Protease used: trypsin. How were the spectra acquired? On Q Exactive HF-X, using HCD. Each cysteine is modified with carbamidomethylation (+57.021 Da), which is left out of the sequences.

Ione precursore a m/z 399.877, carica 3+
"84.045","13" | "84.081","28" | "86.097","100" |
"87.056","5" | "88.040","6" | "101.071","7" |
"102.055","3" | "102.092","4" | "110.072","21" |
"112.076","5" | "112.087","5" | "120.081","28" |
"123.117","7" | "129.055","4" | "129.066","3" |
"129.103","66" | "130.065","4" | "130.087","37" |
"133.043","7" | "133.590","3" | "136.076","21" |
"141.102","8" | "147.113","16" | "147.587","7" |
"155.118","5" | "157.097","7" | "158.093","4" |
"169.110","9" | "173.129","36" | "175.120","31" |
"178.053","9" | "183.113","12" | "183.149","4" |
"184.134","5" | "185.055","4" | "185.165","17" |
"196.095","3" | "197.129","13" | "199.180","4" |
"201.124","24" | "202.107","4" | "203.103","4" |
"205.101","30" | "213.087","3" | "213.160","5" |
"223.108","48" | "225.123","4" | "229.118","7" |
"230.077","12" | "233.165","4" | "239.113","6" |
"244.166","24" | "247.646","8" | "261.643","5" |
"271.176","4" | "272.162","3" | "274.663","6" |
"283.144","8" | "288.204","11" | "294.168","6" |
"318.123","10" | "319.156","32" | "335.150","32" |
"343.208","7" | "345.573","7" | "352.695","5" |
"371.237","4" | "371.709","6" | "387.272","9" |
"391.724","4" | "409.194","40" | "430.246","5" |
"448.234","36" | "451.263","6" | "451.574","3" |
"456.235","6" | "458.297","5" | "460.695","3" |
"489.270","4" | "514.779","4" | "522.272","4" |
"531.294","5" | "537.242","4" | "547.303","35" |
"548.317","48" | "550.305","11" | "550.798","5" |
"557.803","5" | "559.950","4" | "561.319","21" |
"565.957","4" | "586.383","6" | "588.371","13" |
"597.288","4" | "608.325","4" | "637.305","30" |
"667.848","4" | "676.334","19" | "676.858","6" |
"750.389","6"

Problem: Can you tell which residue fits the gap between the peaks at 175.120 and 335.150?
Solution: The spacing comes out at 160.030. That corresponds to cysteine (C) with carbamidomethylation, residue mass 160.031.

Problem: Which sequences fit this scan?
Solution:
#1 RHDLDLICR [0.99]

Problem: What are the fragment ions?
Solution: 86.10 = imm L/I | 88.04 = imm D | 110.07 = imm H | 112.09 = imm R-NH3 | 133.04 = imm C(cam) | 147.59 = b2++ | 158.09 = y1-NH3 | 175.12 = y1 | 196.10 = b3-H2O++ | 205.10 = b3++ | 261.64 = b4++ | 294.17 = b2 | 318.12 = y2-NH3 | 319.16 = b5++ | 335.15 = y2 | 409.19 = b3 | 448.23 = y3 | 561.32 = y4 | 637.31 = b5 | 750.39 = b6

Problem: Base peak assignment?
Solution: Peak m/z 86.097 -> imm L/I: the immonium ion of leucine or isoleucine.

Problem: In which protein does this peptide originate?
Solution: Serine/threonine-protein phosphatase (Esi_0058_0061, D7G4T1), residues 240 to 248 (not unique: other genes encoding it, 1).